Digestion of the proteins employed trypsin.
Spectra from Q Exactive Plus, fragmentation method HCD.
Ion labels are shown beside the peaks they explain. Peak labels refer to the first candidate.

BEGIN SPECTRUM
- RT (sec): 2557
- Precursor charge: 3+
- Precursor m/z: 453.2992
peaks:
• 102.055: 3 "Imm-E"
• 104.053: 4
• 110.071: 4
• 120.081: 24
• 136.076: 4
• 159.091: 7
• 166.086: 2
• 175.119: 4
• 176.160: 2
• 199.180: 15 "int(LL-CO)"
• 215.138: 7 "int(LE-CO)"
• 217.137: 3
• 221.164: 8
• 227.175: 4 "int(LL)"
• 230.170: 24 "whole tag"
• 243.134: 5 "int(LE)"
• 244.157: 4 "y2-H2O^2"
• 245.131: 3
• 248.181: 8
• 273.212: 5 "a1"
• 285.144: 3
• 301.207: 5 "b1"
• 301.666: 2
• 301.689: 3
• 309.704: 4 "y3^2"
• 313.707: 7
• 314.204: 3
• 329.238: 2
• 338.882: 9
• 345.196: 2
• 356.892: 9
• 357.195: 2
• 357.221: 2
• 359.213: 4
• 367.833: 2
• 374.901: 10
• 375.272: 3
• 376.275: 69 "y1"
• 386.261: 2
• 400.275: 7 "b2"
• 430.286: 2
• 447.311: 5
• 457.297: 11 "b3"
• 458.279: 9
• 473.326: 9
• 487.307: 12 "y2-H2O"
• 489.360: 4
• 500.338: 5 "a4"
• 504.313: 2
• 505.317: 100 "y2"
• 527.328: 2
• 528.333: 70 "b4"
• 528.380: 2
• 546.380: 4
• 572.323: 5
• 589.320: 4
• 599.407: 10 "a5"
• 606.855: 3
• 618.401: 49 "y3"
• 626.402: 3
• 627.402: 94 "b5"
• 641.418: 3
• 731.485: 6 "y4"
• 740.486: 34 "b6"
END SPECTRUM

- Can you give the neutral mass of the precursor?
  1356.876 Da; that is (m/z − 1.00728) times 3.

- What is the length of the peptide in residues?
  It contains 9 residues.

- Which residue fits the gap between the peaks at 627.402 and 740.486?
  The difference is 113.084, which corresponds to leucine or isoleucine (L/I), residue mass 113.084.

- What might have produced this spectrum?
  (+229.16)-AVGAVLLEK(+229.16), firm

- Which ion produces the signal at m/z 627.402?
  The signal at m/z 627.402 is annotated b5: the first 5 residues (AVGAV), charge 1+.

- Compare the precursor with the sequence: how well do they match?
  Against the calculated m/z of 453.2988, the error is +0.8 ppm.

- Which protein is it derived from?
  Peptidase M48 (E8L03_08090, A0ABX6NH11), residues 71 to 79; it is shared, with other genes numbering 1.

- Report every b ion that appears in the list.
  b1, b2, b3, b4, b5 and b6.